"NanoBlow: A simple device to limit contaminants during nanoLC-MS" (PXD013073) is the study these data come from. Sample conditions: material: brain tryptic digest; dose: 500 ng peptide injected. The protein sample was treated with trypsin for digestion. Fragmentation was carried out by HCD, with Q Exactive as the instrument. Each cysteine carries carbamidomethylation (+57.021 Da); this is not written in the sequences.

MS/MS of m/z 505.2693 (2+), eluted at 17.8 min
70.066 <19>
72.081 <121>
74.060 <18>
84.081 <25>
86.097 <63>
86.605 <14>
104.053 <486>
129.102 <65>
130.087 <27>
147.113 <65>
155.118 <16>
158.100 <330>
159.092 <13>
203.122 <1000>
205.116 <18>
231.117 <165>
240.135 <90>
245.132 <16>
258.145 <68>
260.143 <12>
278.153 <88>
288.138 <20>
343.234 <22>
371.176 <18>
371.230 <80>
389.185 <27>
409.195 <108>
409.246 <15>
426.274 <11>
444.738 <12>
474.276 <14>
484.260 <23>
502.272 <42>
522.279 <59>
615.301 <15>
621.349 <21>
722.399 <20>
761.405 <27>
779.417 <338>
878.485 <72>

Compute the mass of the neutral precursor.
Neutral mass: 1008.524 Da; formula: (m/z − 1.00728) × 2.

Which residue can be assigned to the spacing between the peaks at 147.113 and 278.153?
The gap equals 131.040 and corresponds to methionine (M), which has a residue mass of 131.040.

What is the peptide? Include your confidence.
MVGTVIMMK
Chance of being right: 0.99

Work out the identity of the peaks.
147.113 (y1); 278.153 (y2); 409.195 (y3); 522.279 (y4); 621.349 (y5); 722.399 (y6); 779.417 (y7); 878.485 (y8); 231.117 (b2); 288.138 (b3); 389.185 (b4); 129.102 (y1-H2O); 130.087 (y1-NH3); 761.405 (y7-H2O); 371.176 (b4-H2O); 203.122 (a2); 260.143 (a3); 240.135 (internal VGT-H2O); 245.132 (internal IM); 258.145 (internal VGT); 371.230 (internal GTVI); 72.081 (Imm-V); 74.060 (Imm-T); 84.081 (Imm-K-NH3); 86.097 (Imm-L/I); 104.053 (Imm-M)

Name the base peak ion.
The ion at m/z 203.122 is a2, corresponding to the first 2 residues (MV), charge 1+, minus CO.

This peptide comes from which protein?
Visinin-like protein 1 (Vsnl1, P62761), residues 131 to 139.

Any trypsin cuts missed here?
No site was missed.